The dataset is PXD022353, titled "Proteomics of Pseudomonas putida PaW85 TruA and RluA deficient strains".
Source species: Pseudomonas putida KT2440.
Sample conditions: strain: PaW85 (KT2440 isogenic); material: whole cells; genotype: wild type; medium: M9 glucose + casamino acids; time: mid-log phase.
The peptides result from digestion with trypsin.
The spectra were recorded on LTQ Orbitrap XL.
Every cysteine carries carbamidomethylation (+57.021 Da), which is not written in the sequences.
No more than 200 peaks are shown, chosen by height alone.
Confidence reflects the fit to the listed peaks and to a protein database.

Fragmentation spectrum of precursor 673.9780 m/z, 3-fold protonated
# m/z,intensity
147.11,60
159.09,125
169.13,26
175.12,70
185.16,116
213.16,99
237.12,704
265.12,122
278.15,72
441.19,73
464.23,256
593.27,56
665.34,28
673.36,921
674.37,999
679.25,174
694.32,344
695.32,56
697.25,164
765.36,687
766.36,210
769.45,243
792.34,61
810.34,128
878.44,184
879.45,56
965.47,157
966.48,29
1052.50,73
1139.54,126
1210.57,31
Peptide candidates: {"TYGCGSAIASSSLATEWMK": "very strong"}
Molecular formula: C86H134N22O30S2
Theoretical neutral mass: 2018.9078 Da
Explained intensity: 59%
Cleavages seen: 13 of 18
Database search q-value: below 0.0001
Protein's organism: Pseudomonas putida
Measured neutral mass: 2018.912 Da
Order not fixed by the main ion series: T1-Y2, G3-A7
Identified fragments:
- a(2), 237.12
- y(6), 765.36
- y(5), 694.32
- y(3), 464.23
- y(6) isotope, 766.36
- y(7), 878.44
- b(7)-H2O, 679.25
- b(7), 697.25
- y(8), 965.47
- b(8), 810.34
- y(10), 1139.54
- imm W, 159.09
- b(2), 265.12
- y(9), 1052.50
- y(2), 278.15
- b(8)-H2O, 792.34
- y(1), 147.11
- y(5) isotope, 695.32
- y(4), 593.27
- y(11), 1210.57
- y(8) isotope, 966.48